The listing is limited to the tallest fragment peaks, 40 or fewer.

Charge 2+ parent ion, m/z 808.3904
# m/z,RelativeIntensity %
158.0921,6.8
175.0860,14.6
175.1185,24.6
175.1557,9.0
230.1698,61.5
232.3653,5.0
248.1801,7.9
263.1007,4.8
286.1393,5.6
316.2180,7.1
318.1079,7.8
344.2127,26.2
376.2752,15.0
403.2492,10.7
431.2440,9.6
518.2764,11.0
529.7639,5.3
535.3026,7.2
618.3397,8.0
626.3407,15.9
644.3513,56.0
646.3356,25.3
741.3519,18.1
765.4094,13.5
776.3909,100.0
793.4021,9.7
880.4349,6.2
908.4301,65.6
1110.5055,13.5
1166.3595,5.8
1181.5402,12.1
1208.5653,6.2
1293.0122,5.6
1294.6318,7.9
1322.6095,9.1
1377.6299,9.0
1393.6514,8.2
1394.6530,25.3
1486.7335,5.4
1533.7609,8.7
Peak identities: 776.39 precursor-CH4SO 2+, 908.43 b6, 230.17 cleaved tag, 644.35 y5-CH4SO, 344.21 b1, 646.34 b4, 175.12 y1, 765.41 a5, 1110.51 b7, 1181.54 b8, 518.28 b3, 403.25 a2, 793.40 b5, 431.24 b2, 618.34 a4, 1294.63 b9, 318.11 DW(ox) internal, 316.22 a1, 158.09 y1-NH3, 1208.57 y10-CH4SO, 880.43 a6, 263.10 FD internal
Best candidate: (tmt)-NSSQFDW(ox)ALM(ox)R
Confidence in the match: 0.90
Mods: a TMT 6/10/11-plex tag on the N-terminus, oxidation on W7 and oxidation on M10 | Elemental formula: C67[13C]4H107N18[15N]O22S | Mass error: -0.1 ppm | Bonds covered: 10 of 10 | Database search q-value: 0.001 | Neutral mass: 1614.766 Da | Order not shown by the fragments: none

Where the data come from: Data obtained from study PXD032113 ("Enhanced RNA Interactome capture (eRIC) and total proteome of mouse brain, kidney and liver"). Organism(s): Mus musculus. Experimental condition: strain: C57BL/6J; genotype: wild type. Proteolysis: trypsin. Analysis was carried out on Orbitrap Fusion Lumos.